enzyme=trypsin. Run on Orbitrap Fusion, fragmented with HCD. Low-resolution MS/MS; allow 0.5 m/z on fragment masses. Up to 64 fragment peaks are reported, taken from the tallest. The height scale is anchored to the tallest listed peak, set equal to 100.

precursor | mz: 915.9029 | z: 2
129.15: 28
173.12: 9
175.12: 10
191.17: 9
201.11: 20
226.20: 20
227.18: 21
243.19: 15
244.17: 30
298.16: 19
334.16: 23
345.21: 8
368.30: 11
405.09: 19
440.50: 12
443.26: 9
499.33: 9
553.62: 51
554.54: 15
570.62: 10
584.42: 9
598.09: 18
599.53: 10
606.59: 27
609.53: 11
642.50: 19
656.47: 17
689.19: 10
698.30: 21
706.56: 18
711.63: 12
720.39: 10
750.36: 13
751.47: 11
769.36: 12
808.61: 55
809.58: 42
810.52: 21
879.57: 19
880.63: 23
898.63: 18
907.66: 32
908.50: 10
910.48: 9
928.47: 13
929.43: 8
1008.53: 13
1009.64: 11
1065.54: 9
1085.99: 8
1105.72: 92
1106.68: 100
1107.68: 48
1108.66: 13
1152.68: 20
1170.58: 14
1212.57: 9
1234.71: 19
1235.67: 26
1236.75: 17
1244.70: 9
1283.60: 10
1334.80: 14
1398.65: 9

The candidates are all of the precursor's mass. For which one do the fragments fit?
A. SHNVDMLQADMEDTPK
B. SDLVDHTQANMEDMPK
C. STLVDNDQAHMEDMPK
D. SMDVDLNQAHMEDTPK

D (SMDVDLNQAHMEDTPK).

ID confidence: 0.99
Fragment assignments: 244.17 y2, 129.15 y1-18, 334.16 b3, 227.18 y2-17, 201.11 b2-18, 226.20 y2-18, 642.50 y11^2, 405.09 a4, 1170.58 y10, 928.47 y8, 720.39 y6, 1283.60 y11, 1398.65 y12, 191.17 a2, 910.48 y8-18, 443.26 y4-17, 345.21 y3, 929.43 y8 13C